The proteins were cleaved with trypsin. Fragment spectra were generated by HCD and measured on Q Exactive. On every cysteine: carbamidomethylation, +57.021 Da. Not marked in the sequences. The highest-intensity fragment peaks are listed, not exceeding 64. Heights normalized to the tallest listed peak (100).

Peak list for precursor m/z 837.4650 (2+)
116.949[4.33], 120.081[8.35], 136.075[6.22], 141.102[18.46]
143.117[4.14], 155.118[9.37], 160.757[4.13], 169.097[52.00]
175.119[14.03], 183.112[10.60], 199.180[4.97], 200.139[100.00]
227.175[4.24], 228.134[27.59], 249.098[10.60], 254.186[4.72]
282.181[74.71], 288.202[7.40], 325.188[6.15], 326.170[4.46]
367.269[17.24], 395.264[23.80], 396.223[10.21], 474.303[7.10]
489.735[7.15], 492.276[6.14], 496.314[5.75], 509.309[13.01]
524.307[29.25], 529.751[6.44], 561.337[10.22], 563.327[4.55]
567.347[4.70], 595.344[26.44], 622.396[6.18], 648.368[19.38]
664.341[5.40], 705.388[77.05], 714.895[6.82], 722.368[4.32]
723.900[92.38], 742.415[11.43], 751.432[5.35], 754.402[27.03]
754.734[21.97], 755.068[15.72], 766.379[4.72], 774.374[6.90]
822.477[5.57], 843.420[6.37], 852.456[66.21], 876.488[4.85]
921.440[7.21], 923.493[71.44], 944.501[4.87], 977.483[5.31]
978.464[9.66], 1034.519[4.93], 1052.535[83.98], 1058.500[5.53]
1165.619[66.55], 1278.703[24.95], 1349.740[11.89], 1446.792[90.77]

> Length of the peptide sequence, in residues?
A total of 16 residues.

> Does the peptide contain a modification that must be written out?
No modifications to list.

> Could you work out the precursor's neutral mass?
Mass (neutral) 1672.915 Da, computed as (m/z − 1.00728) × 2.

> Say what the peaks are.
175.119 -> y1; 288.202 -> y2; 474.303 -> y4; 561.337 -> y5; 648.368 -> y6; 705.388 -> y7; 852.456 -> y8; 923.493 -> y9; 1052.535 -> y10; 1165.619 -> y11; 1278.703 -> y12; 1349.740 -> y13; 1446.792 -> y14; 723.900 -> y14^2+; 228.134 -> b2; 325.188 -> b3; 396.223 -> b4; 509.309 -> b5; 622.396 -> b6; 751.432 -> b7; 822.477 -> b8; 1034.519 -> y10-H2O; 714.895 -> y14-H2O^2+; 492.276 -> b5-NH3; 200.139 -> a2; 141.102 -> int(PA-CO); 169.097 -> int(PA); 199.180 -> int(LL-CO); 227.175 -> int(LL); 282.181 -> int(IPA); 395.264 -> int(IPAL); 524.307 -> int(PALLE); 595.344 -> int(PALLEA); 120.081 -> imm(F)

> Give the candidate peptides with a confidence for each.
1. NIPALLEAFGSSSVLR (99%)

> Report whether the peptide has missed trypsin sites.
It has none.